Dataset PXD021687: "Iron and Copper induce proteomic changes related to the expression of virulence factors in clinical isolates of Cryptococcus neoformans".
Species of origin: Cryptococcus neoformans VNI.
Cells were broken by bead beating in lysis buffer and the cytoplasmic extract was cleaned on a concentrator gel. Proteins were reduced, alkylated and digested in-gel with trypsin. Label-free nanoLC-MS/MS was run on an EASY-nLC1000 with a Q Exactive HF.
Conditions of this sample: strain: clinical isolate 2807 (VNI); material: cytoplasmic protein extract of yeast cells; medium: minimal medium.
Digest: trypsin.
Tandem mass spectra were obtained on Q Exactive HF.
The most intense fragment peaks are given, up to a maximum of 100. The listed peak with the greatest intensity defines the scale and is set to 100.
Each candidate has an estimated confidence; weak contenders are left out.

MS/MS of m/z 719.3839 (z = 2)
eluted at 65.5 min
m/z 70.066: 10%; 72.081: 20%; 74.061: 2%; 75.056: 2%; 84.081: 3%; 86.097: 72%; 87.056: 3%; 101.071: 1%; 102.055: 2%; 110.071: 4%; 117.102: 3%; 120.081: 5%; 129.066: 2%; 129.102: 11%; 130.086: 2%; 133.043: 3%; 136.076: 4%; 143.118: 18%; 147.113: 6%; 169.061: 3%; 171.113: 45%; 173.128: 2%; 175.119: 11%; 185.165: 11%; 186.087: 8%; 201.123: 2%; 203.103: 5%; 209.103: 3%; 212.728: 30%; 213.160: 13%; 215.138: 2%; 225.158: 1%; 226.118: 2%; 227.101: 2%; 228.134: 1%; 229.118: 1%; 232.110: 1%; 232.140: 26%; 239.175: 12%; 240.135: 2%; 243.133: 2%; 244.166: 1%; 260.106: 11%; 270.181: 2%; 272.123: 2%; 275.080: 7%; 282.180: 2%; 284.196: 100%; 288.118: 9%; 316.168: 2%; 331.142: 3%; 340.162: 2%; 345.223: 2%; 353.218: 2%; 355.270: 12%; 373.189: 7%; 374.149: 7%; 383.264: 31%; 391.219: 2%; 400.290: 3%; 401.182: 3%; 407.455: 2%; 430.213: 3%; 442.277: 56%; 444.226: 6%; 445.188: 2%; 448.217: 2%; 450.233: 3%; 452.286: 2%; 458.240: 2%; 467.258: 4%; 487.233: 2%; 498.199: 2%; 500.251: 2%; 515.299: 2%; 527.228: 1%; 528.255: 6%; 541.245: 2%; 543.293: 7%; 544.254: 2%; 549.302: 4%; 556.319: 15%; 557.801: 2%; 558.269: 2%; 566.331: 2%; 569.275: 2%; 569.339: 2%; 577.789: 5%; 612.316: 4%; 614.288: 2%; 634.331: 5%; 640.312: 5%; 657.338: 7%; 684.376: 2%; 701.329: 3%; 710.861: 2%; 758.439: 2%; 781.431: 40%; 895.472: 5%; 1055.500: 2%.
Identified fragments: 175.119 y1, 232.140 y2, 345.223 y3, 442.277 y4, 556.319 y5, 684.376 y6, 781.431 y7, 391.219 y7^2, 895.472 y8, 1055.500 y9, 528.255 y9^2, 577.789 y10^2, 634.331 y11^2, 171.113 b2, 284.196 b3, 383.264 b4, 543.293 b5, 657.338 b6, 569.275 y10-NH3^2, 640.312 b6-NH3, 143.118 a2, 355.270 a4, 515.299 a5, 185.165 int. VI-CO, 213.160 int. VI, 226.118 int. PQ, 232.110 int. VC(+57.02)-CO, 260.106 int. VC(+57.02), 275.080 int. C(+57.02)N, 340.162 int. NPQ, 373.189 int. IVC(+57.02), 374.149 int. VC(+57.02)N, 487.233 int. IVC(+57.02)N, 70.066 immonium P, 72.081 immonium V, 86.097 immonium L/I, 87.056 immonium N, 101.071 immonium Q, 133.043 immonium C(cam)
Assignment: AVIVC(+57.02)NPQNPLGR
Confidence in the match: 99%
Elemental formula: C61H104N20O18S; Intensity explained: 73%; Neutral mass: 1436.753 Da